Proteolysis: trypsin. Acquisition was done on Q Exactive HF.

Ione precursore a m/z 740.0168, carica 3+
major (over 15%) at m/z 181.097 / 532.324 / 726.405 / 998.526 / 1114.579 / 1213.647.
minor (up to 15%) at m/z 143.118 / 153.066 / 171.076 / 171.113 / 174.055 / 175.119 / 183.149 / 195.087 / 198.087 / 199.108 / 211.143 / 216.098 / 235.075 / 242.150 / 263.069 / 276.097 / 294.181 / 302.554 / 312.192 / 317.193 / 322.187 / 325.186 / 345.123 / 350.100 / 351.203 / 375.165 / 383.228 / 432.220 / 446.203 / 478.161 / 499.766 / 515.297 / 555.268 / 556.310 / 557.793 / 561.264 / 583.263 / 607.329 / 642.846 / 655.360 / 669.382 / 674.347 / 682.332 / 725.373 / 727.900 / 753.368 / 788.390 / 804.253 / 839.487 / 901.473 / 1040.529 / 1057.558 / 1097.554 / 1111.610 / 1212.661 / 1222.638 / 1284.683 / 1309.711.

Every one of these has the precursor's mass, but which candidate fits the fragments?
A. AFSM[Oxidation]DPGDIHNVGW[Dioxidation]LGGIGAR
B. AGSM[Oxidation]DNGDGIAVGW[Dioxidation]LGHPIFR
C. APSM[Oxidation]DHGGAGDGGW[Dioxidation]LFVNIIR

AGSM[Oxidation]DNGDGIAVGW[Dioxidation]LGHPIFR, candidate B. Matched b and y ions by option: 1 for A, 16 for B and 2 for C.

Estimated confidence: 90%
Annotation:
* 175.119 = y1
* 198.087 = b3-H2O
* 216.098 = b3
* 242.150 = int(GIA)
* 322.187 = y2
* 345.123 = b4-H2O
* 350.100 = int(SM[Oxidation]D)
* 375.165 = int(VGW[Dioxidation])
* 446.203 = int(AVGW[Dioxidation])
* 478.161 = b5
* 515.297 = y4-NH3
* 532.324 = y4
* 557.793 = y9++
* 607.329 = y10++
* 642.846 = y11++
* 669.382 = y5
* 726.405 = y6
* 727.900 = y13++
* 804.253 = b9-NH3
* 839.487 = y7
* 1040.529 = y8-NH3
* 1057.558 = y8
* 1097.554 = y9-NH3
* 1114.579 = y9
* 1213.647 = y10
* 1284.683 = y11